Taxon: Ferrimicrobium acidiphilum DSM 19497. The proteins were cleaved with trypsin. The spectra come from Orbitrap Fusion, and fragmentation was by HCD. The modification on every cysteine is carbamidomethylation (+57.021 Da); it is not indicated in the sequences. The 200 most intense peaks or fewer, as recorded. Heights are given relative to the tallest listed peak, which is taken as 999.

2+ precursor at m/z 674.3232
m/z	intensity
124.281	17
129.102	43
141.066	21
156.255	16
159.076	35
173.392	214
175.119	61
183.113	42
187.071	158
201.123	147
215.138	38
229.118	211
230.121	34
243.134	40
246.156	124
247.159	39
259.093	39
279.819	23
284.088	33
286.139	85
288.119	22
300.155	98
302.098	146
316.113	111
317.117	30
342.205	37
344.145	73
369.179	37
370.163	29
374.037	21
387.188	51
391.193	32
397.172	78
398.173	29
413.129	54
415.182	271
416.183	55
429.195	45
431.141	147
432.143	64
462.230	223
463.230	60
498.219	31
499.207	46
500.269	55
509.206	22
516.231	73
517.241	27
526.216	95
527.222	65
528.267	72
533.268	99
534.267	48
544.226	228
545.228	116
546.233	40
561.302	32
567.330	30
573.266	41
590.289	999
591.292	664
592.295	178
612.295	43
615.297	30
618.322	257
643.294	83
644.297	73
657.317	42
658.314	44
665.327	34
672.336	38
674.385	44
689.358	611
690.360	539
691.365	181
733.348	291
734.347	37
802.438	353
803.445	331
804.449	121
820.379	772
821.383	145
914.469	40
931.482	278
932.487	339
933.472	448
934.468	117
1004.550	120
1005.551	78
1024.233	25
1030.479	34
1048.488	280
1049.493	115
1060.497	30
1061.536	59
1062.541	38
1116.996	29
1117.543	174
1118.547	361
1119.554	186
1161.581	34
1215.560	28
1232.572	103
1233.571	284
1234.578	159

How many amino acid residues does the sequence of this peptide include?
Residue count: 13.

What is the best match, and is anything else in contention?
ADLDLSN[+0.9840]GVASER [0.99]

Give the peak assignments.
- 159.08: a2+
- 175.12: y1+
- 187.07: b2+
- 288.12: internal ASE
- 300.16: b3+
- 344.15: internal DLD
- 387.19: a4+
- 391.19: y3+
- 397.17: b4-H2O+
- 398.17: b4-H2O+ 13C
- 415.18: b4+
- 416.18: b4+ 13C
- 462.23: y4+
- 463.23: y4+ 13C
- 500.27: a5+
- 516.23: y10-NH3++
- 528.27: b5+
- 561.30: y5+
- 615.30: b6+
- 618.32: y6+
- 733.35: y7+
- 734.35: y7+ 13C
- 820.38: y8+
- 821.38: y8+ 13C
- 933.47: y9+
- 934.47: y9+ 13C
- 1030.48: y10-H2O+
- 1048.49: y10+
- 1049.49: y10+ 13C
- 1161.58: y11+